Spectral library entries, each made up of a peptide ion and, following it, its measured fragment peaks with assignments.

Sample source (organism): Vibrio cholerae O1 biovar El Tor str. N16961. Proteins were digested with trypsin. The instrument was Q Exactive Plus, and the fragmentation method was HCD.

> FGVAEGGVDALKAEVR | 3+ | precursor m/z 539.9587
1114.6058: 18 y11
901.5093: 29 y8
786.4729: 24 y7
715.4399: 16 y6
657.8477: 22 y13++
622.3278: 6 y12++
602.3560: 29 y5
557.8112: 23 y11++
474.2637: 20 y4
386.2017: 4 y3-NH3
329.1421: 4 GGVD internal
304.1639: 15 b3
301.0565: 13
297.1534: 4
274.1854: 27 y2
263.0838: 5
259.1424: 7
228.1335: 4 GVA internal
207.1104: 6
205.0957: 51 b2
201.1219: 4
201.0855: 7 AE internal
177.1011: 14 a2
175.1176: 14 y1
173.0907: 7 AE-CO internal
171.1122: 6 VA internal
157.1315: 4
147.1122: 5
143.1168: 4 VA-CO internal
136.0750: 14
134.9920: 4
130.0856: 4
129.1014: 31
122.0808: 13
120.0802: 100 imm(F)
110.0710: 14
102.0546: 6 imm(E)
Reliability: 99%